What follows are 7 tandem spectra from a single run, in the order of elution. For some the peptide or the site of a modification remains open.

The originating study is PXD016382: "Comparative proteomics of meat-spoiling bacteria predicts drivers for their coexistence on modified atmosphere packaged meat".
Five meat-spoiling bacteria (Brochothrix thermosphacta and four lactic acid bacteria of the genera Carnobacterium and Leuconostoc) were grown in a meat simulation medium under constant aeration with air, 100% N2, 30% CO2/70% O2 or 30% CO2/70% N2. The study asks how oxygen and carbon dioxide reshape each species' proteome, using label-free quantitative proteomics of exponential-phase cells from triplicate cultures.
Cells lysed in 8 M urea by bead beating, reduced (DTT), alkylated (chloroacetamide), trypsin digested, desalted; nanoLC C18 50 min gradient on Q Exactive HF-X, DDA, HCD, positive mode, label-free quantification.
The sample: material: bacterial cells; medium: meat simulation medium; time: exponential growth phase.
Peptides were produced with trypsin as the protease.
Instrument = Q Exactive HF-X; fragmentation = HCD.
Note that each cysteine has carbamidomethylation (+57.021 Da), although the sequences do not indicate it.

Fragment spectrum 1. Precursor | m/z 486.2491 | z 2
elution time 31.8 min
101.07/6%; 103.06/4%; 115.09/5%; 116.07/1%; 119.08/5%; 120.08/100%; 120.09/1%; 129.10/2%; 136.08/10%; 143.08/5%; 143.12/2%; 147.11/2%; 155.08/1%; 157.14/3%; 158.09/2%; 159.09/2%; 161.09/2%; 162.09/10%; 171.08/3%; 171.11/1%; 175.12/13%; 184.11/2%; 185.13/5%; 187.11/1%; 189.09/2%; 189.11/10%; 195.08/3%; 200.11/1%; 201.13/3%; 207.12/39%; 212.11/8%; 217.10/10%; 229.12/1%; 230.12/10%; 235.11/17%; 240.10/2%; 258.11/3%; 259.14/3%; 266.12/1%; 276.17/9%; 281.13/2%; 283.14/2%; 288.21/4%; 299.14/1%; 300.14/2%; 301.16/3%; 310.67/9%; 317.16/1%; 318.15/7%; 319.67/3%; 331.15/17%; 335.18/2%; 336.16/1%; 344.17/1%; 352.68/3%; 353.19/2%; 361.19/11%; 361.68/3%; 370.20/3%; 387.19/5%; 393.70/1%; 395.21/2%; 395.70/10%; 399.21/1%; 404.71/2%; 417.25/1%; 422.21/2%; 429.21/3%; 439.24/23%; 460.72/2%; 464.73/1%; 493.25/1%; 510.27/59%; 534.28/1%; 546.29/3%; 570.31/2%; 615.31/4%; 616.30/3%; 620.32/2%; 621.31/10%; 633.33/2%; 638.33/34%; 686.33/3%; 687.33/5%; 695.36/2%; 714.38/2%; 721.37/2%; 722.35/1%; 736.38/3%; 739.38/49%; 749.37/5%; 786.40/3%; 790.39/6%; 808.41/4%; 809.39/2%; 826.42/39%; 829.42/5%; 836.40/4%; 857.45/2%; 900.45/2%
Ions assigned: no assignments
Proposed sequence: unassigned

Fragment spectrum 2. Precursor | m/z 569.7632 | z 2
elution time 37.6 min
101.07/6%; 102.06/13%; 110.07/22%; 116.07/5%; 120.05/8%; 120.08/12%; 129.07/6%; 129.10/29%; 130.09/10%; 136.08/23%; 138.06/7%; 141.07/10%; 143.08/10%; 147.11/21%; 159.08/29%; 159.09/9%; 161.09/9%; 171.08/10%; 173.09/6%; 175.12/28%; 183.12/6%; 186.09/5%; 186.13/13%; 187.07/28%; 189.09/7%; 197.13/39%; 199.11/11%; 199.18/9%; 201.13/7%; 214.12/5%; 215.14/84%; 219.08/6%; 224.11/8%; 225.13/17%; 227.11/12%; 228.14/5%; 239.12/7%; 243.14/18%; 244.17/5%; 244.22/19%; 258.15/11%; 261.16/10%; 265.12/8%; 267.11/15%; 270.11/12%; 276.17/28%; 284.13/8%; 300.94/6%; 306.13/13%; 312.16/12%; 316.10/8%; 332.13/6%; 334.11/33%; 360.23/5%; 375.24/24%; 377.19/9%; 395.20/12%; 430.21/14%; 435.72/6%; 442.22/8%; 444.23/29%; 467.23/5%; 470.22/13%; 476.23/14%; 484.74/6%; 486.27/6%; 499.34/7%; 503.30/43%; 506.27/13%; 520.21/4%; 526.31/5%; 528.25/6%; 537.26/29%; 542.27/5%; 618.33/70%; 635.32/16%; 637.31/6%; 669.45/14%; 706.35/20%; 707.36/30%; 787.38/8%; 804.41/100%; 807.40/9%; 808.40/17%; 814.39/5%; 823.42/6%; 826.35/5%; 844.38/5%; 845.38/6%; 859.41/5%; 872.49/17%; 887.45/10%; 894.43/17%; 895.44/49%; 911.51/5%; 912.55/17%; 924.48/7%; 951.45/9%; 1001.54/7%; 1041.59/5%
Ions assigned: {"101.07": "imm Q", "159.08": "a2+", "159.09": "imm W", "175.12": "y1+", "187.07": "b2+", "270.11": "b3-CH4SO+", "276.17": "y2+", "316.10": "b3-H2O+", "334.11": "b3+", "375.24": "y3+", "444.23": "y7-CH4SO++", "476.23": "y7++", "486.27": "y4-NH3+", "503.30": "y4+", "537.26": "parent-CH4SO++", "618.33": "y5+", "787.38": "y6-NH3+", "804.41": "y6+", "887.45": "y7-CH4SO+", "951.45": "y7+"}
Proposed sequence: DAM(+15.99)WDQVTR isolated at M+1
Conf.: 99%
Formula: C47H72N14O17S
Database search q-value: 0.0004
Residues whose order the peaks leave open: D1-A2

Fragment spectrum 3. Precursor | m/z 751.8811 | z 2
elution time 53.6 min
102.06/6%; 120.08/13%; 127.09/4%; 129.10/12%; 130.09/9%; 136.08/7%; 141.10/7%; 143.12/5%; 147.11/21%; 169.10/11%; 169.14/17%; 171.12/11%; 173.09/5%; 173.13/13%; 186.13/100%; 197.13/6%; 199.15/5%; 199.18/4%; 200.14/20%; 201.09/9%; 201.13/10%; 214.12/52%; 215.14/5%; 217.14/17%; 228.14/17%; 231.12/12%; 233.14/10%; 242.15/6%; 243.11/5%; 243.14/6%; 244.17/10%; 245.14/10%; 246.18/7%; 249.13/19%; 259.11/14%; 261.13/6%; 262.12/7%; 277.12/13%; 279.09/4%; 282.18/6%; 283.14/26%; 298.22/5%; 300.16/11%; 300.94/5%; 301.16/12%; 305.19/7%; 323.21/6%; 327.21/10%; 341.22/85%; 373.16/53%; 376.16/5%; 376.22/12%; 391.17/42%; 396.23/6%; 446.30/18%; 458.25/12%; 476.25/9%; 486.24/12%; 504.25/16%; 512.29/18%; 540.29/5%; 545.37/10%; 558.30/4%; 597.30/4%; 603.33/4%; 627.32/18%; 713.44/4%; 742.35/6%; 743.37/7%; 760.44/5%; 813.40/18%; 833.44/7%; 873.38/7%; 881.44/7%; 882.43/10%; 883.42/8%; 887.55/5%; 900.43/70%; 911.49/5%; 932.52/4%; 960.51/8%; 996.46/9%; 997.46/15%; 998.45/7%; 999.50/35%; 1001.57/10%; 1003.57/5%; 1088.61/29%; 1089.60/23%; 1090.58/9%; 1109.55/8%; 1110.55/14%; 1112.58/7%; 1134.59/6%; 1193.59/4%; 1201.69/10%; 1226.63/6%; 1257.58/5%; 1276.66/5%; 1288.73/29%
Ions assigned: {"102.06": "a1+", "120.08": "imm F", "129.10": "y1-H2O+", "130.09": "y1-NH3+", "147.11": "y1+", "244.17": "y2+", "249.13": "a2+", "259.11": "b2-H2O+", "277.12": "b2+", "323.21": "y3-H2O+", "327.21": "internal-NLV", "341.22": "y3+", "373.16": "b3-H2O+", "391.17": "b3+", "476.25": "a4+", "486.24": "b4-H2O+", "504.25": "b4+", "512.29": "y5+", "603.33": "b5+", "627.32": "y6+", "743.37": "parent-NH3++", "813.40": "y7+", "900.43": "y8+", "999.50": "y9+", "1112.58": "y10+", "1226.63": "y11+"}
Proposed sequence: EFNLVSWN(+0.98)GNPPK
Conf.: 99%
Formula: C69H99N17O21
Error: +18.3 ppm
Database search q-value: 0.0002
Residues whose order the peaks leave open: E1-F2, G9-N10

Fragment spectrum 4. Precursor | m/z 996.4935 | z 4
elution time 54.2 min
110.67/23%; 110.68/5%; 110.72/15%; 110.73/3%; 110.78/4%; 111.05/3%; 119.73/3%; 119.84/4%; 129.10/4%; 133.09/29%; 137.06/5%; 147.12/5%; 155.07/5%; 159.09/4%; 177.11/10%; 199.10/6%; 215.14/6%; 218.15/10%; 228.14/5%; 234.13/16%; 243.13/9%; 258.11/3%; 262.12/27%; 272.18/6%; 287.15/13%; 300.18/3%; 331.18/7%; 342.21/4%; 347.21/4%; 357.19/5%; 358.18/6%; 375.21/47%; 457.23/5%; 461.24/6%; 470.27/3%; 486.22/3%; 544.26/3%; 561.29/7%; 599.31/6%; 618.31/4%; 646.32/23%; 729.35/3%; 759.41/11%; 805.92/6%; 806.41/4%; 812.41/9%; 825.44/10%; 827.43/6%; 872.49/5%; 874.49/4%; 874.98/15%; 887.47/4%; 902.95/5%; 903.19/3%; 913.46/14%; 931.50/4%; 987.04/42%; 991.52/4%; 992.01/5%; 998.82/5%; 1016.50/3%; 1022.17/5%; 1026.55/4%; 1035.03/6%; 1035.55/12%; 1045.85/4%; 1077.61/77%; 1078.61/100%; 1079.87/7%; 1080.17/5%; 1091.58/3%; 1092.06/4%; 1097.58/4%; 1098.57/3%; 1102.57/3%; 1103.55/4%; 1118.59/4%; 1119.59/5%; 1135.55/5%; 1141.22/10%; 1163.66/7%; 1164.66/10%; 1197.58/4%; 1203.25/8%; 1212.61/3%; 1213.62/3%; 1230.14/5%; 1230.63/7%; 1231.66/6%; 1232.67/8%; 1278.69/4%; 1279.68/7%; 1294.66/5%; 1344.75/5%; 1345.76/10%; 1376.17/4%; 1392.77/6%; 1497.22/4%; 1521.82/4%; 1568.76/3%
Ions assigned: {"159.09": "imm W", "234.13": "a2+", "262.12": "b2+", "272.18": "y2+", "347.21": "a3+", "357.19": "b3-H2O+", "358.18": "b3-NH3+", "375.21": "b3+", "457.23": "y9++", "544.26": "b4-NH3+", "561.29": "b4+", "618.31": "b5+", "729.35": "b7-NH3+", "805.92": "y16++", "812.41": "y8+", "913.46": "y9+", "991.52": "y20++", "992.01": "y20++ isotope", "1022.17": "y30+++", "1026.55": "y10+", "1035.03": "y21++", "1045.85": "y31+++", "1091.58": "y22++", "1097.58": "y11+", "1103.55": "b11+", "1141.22": "y35+++", "1203.25": "y36+++", "1212.61": "y12+", "1230.14": "y25++", "1294.66": "y26++", "1376.17": "y27++", "1497.22": "y29++"}
Proposed sequence: NFLWGGATAANQYEGGYLSGGKEPSTLDAITGGSHTTPR isolated at M+1
Conf.: 75%
Competing matches: NFLWGGATAAN(+0.98)QYEGGYLSGGKEPSTLDAITGGSHTTPR, probability 15%; NFLWGGATAANQ(+0.98)YEGGYLSGGKEPSTLDAITGGSHTTPR, probability 10%
Either deamidation, or the instrument picked a heavier isotope.

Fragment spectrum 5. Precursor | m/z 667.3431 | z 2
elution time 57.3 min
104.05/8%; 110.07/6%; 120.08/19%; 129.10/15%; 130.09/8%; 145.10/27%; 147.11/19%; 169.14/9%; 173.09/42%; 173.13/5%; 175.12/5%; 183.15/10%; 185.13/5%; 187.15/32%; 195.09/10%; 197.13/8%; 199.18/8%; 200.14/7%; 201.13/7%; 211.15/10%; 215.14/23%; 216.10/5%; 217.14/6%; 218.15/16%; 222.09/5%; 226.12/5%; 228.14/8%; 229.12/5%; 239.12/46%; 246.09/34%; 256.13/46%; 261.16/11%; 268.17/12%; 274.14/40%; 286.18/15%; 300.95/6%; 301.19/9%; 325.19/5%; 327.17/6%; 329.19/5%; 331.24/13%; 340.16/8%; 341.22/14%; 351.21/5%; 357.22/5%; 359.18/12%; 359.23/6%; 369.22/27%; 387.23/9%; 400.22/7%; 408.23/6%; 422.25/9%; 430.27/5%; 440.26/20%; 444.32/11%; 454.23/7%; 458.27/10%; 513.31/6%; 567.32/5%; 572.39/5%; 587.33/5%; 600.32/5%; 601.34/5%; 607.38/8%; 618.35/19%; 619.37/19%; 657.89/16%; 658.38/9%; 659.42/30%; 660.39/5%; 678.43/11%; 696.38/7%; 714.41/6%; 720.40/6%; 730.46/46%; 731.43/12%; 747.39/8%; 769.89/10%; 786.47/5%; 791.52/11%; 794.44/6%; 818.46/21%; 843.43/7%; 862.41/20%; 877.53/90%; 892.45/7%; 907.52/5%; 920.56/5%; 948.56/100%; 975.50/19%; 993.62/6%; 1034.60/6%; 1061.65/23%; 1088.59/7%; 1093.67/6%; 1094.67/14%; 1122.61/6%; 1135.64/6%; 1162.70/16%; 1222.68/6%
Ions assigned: {"104.05": "imm M", "175.12": "y1+", "246.09": "b2+", "359.18": "b3+", "747.39": "y5+", "862.41": "y6+", "975.50": "y7+", "1088.59": "y8+"}
Proposed sequence: MNIIDELQW(+15.99)R
Conf.: 40%

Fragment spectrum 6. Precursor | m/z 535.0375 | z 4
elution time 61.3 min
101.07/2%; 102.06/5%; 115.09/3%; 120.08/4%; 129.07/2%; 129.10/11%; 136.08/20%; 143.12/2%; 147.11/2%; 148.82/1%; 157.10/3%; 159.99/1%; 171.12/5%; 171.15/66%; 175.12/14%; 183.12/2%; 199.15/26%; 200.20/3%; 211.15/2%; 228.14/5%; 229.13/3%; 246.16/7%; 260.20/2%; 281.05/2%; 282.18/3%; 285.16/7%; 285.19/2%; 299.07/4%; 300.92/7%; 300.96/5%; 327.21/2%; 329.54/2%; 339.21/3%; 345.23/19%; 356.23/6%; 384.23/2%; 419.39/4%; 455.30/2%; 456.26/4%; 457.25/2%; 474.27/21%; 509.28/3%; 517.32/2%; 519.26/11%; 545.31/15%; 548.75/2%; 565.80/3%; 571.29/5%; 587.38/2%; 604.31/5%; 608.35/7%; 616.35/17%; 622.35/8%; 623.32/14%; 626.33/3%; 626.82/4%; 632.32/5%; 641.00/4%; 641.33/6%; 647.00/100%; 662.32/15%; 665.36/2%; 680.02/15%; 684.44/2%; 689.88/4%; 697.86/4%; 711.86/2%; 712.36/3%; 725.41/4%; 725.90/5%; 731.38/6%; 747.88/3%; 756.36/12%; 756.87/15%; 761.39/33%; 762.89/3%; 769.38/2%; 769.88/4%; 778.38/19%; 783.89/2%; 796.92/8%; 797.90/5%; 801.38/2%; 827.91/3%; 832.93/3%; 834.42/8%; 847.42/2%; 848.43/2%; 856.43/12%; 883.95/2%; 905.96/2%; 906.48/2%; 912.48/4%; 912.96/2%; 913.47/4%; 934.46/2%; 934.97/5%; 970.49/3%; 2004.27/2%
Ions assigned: {"101.07": "imm Q", "102.06": "imm E", "136.08": "imm Y", "171.15": "a2+", "175.12": "y1+", "199.15": "b2+", "228.14": "internal-VAG", "229.13": "y2-NH3+", "246.16": "y2+", "285.16": "internal-AGVG", "327.21": "b4+", "339.21": "internal-PQL", "345.23": "y3+", "456.26": "y4-H2O+", "457.25": "y4-NH3+", "474.27": "y4+", "545.31": "y5+", "616.35": "y6+", "769.38": "y14-H2O++", "769.88": "y14-NH3++", "778.38": "y14++", "827.91": "y15++", "847.42": "y16-H2O++", "856.43": "y16++", "905.96": "y17++"}
Proposed sequence: VVAGVGVPQLTAIYDAAEVAR with a calcium ion in place of two protons (+37.947 Da) (unlocalised)
Conf.: 90%

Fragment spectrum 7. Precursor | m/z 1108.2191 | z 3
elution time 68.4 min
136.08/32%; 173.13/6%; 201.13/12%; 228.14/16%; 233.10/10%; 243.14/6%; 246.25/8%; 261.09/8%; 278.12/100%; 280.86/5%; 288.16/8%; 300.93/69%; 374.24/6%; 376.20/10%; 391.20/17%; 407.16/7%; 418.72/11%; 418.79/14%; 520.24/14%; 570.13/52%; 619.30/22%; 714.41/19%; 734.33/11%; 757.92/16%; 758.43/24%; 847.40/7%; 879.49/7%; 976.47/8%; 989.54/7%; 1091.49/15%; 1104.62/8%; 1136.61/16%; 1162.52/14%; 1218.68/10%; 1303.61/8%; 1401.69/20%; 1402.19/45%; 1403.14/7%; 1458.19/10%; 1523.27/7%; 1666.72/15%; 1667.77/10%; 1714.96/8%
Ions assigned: {"136.08": "imm Y", "261.09": "b2-NH3+", "278.12": "b2+", "376.20": "y3+", "391.20": "b3+", "520.24": "b4+", "619.30": "y5+", "734.33": "y6+", "847.40": "y7+", "976.47": "y8+", "1091.49": "y9+", "1162.52": "y10+", "1401.69": "y24++", "1402.19": "y24++ isotope"}
Proposed sequence: YNIEPVVTINHFDIPMYLADELDGWSNR isolated at M+1
Conf.: 75%
Competing matches: YNIEPVVTIN(+0.98)HFDIPMYLADELDGWSNR, probability 10%
Either deamidation, or the instrument picked a heavier isotope.